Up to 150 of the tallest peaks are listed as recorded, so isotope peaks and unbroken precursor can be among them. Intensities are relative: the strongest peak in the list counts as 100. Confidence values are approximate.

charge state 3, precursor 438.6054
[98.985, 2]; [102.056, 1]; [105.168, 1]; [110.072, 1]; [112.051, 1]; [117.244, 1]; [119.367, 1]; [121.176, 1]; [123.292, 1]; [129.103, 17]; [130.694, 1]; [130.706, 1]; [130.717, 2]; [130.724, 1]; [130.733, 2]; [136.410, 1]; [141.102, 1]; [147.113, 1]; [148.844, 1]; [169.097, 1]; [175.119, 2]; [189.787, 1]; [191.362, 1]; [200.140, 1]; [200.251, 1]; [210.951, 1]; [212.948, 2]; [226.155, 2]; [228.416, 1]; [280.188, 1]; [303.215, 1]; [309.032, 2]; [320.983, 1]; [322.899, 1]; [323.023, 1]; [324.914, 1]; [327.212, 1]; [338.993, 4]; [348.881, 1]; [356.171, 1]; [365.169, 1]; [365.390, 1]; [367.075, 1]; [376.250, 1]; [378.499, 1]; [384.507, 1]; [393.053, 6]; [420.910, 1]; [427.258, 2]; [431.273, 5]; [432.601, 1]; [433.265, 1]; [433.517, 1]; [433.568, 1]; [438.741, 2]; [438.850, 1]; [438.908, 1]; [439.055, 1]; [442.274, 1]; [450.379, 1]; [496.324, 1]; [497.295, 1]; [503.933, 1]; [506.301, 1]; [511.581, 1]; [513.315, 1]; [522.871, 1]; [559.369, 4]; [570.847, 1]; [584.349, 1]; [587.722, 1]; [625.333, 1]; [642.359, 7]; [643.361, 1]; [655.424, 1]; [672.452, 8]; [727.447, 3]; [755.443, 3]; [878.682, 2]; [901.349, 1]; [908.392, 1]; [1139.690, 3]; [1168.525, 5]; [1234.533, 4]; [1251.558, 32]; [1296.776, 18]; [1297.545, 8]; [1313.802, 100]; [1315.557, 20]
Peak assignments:
- parent, 1313.802
- y5, 672.452
- b5, 642.359
- y3, 431.273
- y4, 559.369
- a6, 727.447
- b6, 755.443
- b9, 1139.690
- y1, 175.119
- parent-H2O³⁺, 432.601
- y4²⁺, 280.188
- b8-H2O²⁺, 497.295
- b5-NH3, 625.333
- b4, 513.315
- y5-NH3, 655.424
- b8²⁺, 506.301
- b7²⁺, 442.274
- imm(E), 102.056
- y9-H2O²⁺, 584.349
- y2, 303.215
- b7-H2O²⁺, 433.265
- b5+i, 643.361
Candidate: KRVEEIKQKR [0.90]
PTMs: none | Formula: C56H104N20O16 | Theoretical neutral mass: 1312.7939 Da | Precursor error: +0.3 ppm | Share of listed intensity explained: 47% | Cleavages seen: 6 of 9 | Source protein: Probable ribosome biogenesis protein RLP24 (RSL24D1, Q9UHA3) | Taxon: Homo sapiens | Observed mass: 1312.794 Da

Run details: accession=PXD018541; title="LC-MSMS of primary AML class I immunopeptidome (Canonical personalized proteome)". In terms of species, the sample is from Homo sapiens. The sample: material: xenograft tumor from NSG mouse; clinical group: acute myeloid leukemia; extract: MHC class I peptides. Data were acquired on peptides that had not been treated with a protease. The spectra were recorded on Q Exactive HF.